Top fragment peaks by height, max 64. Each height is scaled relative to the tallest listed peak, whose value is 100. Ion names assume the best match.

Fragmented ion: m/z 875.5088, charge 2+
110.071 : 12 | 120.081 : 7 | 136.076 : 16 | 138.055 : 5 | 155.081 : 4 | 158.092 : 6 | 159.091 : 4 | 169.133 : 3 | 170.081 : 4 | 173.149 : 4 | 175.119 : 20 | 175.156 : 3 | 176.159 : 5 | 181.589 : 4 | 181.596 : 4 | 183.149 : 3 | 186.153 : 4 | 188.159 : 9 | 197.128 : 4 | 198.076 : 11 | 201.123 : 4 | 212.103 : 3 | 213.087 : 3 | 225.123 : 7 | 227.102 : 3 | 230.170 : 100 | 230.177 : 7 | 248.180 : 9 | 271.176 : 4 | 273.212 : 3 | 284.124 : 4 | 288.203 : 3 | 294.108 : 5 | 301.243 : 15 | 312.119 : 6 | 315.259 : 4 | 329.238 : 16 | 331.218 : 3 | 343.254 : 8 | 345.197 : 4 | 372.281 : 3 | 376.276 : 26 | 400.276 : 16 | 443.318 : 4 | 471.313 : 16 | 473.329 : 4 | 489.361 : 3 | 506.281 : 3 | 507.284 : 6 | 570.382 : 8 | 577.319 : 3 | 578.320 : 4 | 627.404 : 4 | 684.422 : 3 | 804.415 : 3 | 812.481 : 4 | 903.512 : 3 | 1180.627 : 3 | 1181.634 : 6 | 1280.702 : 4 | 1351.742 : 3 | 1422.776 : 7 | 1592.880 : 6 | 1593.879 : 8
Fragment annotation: 175.119 = y1, 288.203 = y2, 1180.627 = y11, 329.238 = b1, 400.276 = b2, 471.313 = b3, 570.382 = b4, 627.404 = b5, 684.422 = b6, 812.481 = b7, 158.092 = y1-NH3, 271.176 = y2-NH3, 301.243 = a1, 372.281 = a2, 443.318 = a3, 136.076 = immonium Y, 230.170 = tag ion
Likeliest peptide: (tmt)-VAAVGGQSYLSSILR 0.99
Modifications: a TMT 6/10/11-plex tag on the N-terminus | Theoretical neutral mass: 1748.9988 Da | Intensity explained: 49% | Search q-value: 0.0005

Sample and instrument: Species of origin: Sus scrofa domesticus. Sample details: material: lung tissue; tmt mix: control and hydrogen sulfide inhalation lung samples; fraction: fraction 4. Protease used: trypsin. These are HCD spectra acquired on Orbitrap Fusion Lumos.